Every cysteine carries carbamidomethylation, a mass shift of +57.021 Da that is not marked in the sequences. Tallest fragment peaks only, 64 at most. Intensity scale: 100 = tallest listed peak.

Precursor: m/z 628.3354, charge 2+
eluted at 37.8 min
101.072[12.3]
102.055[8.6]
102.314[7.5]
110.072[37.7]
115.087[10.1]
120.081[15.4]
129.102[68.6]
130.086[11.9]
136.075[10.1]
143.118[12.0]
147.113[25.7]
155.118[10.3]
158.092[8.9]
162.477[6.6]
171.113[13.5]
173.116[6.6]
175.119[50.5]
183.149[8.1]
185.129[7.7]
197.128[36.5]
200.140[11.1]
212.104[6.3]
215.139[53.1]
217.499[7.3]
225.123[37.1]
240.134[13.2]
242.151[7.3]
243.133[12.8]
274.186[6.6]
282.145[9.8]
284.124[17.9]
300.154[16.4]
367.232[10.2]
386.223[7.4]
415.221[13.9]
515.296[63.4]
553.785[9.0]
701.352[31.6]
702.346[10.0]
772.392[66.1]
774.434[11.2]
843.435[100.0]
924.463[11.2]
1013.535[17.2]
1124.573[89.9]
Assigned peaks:
- y1 +R, 175.119
- y5, 515.296
- y7 +GE, 701.352
- y8 +A, 772.392
- y9 +A, 843.435
- y11 +GL, 1013.535
- b2 +EI, 243.133
- b3 +G, 300.154
- y1-NH3, 158.092
- b2-H2O, 225.123
- b3-H2O, 282.145
- a1, 102.055
- a2, 215.139
- internal IG-CO, 143.118
- internal IG, 171.113
- internal LA, 185.129
- internal PAA, 240.134
- internal GLA, 242.151
- internal GEP, 284.124
Hits:
* EIGLAAGEPAATR, probability 99%
PTMs: none
Molecular formula: C53H90N16O19
Calculated monoisotopic mass: 1254.6568 Da
Precursor error: -0.5 ppm
Explained intensity: 54%
Bonds covered: 7 of 12
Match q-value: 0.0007
Protein: Flagellum-specific ATP synthase (fliI, A0A0B7GTG6)
Position in protein: 267-279
Order taken from the database: E1-I2, G7-E8, P9-T12

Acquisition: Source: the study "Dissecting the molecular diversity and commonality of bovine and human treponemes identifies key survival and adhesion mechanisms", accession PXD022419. The sample: material: cell pellet. Protease: trypsin. Spectrometer: Q Exactive.